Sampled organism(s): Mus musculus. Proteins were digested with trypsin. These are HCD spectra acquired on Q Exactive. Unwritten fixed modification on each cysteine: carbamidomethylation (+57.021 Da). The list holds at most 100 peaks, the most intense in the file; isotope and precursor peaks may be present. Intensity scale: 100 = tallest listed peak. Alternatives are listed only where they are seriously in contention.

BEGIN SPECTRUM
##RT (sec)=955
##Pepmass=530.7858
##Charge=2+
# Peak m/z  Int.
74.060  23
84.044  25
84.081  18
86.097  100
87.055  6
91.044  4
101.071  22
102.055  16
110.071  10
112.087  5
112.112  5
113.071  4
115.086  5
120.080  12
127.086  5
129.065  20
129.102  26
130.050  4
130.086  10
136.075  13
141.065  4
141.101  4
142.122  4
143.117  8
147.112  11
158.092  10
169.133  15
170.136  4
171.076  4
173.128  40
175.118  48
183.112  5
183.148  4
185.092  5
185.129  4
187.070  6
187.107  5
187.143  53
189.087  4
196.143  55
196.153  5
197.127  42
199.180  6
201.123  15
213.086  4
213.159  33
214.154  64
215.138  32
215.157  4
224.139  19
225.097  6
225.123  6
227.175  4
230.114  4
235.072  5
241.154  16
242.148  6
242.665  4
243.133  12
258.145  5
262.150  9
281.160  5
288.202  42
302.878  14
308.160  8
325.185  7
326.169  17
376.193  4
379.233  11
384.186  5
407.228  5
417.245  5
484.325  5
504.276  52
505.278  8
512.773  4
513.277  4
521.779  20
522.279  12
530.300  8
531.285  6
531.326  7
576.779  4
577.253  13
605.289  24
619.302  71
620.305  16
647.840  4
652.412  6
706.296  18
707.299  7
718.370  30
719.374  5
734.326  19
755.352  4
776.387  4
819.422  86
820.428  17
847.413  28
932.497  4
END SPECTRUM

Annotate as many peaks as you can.
ion	m/z
immonium T	74.060
immonium E-H2O	84.044
immonium L/I	86.097
a1	101.071
immonium E	102.055
immonium R-NH3	112.087
y1-NH3	158.092
int TV-CO	173.128
y1	175.118
int TV-H2O	183.112
int IT-CO	187.143
int IT-H2O	197.127
int TV	201.123
a2	214.154
int IT	215.138
a2 isotope	215.157
b2-H2O	224.139
b2-NH3	225.123
b2	242.148
int EL	243.133
y2	288.202
b3-H2O	325.185
b3-NH3	326.169
y3	417.245
y4	504.276
y4 isotope	505.278
prec-H2O++	521.779
prec-H2O++ isotope	522.279
y5	619.302
y5 isotope	620.305
y6	718.370
y6 isotope	719.374
b7-H2O	755.352
y7	819.422
y7 isotope	820.428
y8	932.497

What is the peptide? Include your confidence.
QITVDSELR (secure)

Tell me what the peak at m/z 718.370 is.
The ion at m/z 718.370 is y6, corresponding to the last 6 residues (VDSELR), charge 1+.

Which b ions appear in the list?
b2.